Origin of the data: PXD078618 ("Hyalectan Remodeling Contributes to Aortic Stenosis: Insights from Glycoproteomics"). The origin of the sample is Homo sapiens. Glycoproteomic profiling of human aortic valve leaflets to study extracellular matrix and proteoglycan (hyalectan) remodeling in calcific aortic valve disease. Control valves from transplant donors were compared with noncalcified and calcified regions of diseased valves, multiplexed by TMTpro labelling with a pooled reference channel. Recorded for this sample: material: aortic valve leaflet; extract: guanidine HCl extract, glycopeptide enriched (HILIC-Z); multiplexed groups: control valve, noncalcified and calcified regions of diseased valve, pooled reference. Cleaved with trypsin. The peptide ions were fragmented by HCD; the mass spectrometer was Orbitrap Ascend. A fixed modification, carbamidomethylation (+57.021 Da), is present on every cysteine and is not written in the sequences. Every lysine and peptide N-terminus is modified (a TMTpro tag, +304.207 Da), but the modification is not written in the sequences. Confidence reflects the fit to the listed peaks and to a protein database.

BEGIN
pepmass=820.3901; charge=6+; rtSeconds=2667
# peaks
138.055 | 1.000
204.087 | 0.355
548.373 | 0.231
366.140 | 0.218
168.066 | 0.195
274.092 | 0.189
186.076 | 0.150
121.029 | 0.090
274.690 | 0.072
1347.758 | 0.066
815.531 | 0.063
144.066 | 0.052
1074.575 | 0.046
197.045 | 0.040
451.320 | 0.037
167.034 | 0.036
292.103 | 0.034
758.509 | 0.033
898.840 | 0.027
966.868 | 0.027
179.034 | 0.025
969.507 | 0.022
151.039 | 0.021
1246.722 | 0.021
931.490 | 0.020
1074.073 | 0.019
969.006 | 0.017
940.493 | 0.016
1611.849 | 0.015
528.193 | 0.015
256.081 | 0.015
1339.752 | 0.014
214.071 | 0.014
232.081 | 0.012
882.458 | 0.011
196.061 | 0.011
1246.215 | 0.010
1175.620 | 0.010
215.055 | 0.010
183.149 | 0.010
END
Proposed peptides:
- LHINHNNLTESVGPLPK, glycosylated (about 2426 Da of glycan, composition uncertain), fairly confident
Annotated peaks:
mz,ion
138.055,ox HexNAc fragment
204.087,ox HexNAc
548.373,y2
366.140,ox HexHexNAc
168.066,ox HexNAc-2H2O
186.076,ox HexNAc-H2O
274.690,y2++
1347.758,Y1++
815.531,y5
144.066,ox HexNAc fragment
1074.575,Y4+++
451.320,y1
758.509,y4
898.840,Y1+++
1246.722,Y0++ iso1
528.193,ox Hex2HexNAc
1246.215,Y0++